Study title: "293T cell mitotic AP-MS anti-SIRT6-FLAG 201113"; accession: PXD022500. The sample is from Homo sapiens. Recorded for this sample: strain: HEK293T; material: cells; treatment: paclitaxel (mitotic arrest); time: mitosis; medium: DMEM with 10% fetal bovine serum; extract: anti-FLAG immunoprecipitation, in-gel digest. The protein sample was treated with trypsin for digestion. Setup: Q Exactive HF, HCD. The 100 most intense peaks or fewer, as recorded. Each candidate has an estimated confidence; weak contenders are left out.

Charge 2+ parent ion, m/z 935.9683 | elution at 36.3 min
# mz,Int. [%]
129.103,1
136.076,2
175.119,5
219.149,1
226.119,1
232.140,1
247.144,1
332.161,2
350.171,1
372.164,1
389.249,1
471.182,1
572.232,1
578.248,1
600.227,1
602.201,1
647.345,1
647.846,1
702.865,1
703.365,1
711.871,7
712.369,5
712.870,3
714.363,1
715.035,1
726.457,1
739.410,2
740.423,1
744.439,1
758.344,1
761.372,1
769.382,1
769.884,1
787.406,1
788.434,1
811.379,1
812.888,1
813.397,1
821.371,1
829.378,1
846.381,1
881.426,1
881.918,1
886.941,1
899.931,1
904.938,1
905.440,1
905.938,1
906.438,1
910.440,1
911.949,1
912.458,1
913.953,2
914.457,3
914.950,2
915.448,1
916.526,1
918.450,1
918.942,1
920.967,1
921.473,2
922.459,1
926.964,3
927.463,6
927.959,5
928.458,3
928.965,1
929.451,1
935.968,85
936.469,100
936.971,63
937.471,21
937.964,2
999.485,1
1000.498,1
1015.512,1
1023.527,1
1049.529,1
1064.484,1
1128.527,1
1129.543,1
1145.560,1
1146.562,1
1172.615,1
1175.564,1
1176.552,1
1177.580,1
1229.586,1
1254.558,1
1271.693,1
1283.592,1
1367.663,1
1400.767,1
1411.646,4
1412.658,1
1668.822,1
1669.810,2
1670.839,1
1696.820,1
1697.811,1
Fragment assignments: 175.119 y1 | 219.149 a2 | 247.144 b2 | 389.249 y3 | 471.182 b4 | 572.232 a5 | 600.227 b5 | 769.382 y13 2+ | 769.884 y13 2+ M+1 | 812.888 y14 2+ | 916.526 y8 | 926.964 p-H2O 2+ | 927.463 p-NH3 2+ | 927.959 p-NH3 2+ M+1 | 928.458 p-NH3 2+ M+2 | 928.965 p-NH3 2+ M+3 | 935.968 p 2+ | 936.469 p 2+ M+1 | 936.971 p 2+ M+2 | 937.471 p 2+ M+3 | 1172.615 y10 | 1271.693 y11 | 1400.767 y12 | 1668.822 a15 | 1696.820 b15 | 1697.811 b15 M+1
Top hit: VFSDEVQQQAQLSTIR and a sodium ion in place of a proton (+21.982 Da), position not fixed by the fragments
P(correct): 0.90
Alternatives: none
Protein match: Eukaryotic translation initiation factor 3 subunit L (EIF3L, Q9Y262)
Location: 446-461
Taxon: Homo sapiens
Observed mass: 1869.922 Da